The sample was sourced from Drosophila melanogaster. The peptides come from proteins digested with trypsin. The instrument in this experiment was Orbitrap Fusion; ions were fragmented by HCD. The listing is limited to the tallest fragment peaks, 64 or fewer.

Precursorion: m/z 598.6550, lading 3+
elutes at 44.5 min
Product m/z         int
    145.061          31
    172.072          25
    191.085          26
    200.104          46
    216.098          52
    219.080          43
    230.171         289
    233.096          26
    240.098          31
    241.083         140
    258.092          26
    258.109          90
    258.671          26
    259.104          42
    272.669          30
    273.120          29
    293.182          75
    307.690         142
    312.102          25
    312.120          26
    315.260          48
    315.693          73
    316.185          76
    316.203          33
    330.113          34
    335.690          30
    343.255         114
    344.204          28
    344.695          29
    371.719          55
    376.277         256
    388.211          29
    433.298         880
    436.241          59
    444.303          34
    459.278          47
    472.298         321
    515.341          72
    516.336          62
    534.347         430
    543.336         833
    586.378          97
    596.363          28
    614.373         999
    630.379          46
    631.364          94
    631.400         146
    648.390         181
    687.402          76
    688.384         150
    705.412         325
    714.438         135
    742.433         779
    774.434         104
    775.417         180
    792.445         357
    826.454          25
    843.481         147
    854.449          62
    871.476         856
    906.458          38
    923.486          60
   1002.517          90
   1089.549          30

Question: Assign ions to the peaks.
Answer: 145.061 -> internal SG, 172.072 -> internal GN, 191.085 -> internal MS-CO, 200.104 -> internal AQ, 216.098 -> internal NT, 219.080 -> internal MS, 230.171 -> cleaved tag, 240.098 -> internal QE-H2O, 258.109 -> internal QE, 258.671 -> y3-H2O++, 259.104 -> internal SGN, 273.120 -> internal GNT, 315.260 -> a1, 315.693 -> y4-H2O++, 316.185 -> y4-NH3++, 343.255 -> b1, 344.204 -> y5-H2O++, 344.695 -> y5-NH3++, 376.277 -> y1, 388.211 -> y6-NH3++, 433.298 -> y2, 444.303 -> a2, 472.298 -> b2, 515.341 -> a3, 516.336 -> y3-H2O, 534.347 -> y3, 543.336 -> b3, 586.378 -> a4, 596.363 -> b4-H2O, 614.373 -> b4, 630.379 -> y4-H2O, 631.364 -> y4-NH3, 648.390 -> y4, 687.402 -> y5-H2O, 688.384 -> y5-NH3, 705.412 -> y5, 714.438 -> a5, 742.433 -> b5, 774.434 -> y6-H2O, 775.417 -> y6-NH3, 792.445 -> y6, 843.481 -> a6, 854.449 -> b6-NH3, 871.476 -> b6, 906.458 -> y7-NH3, 923.486 -> y7, 1002.517 -> b7, 1089.549 -> b8

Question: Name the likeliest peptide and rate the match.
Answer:
- [TMT6plex]-LEAAQEMSGNTGK[TMT6plex] [very high, 99%]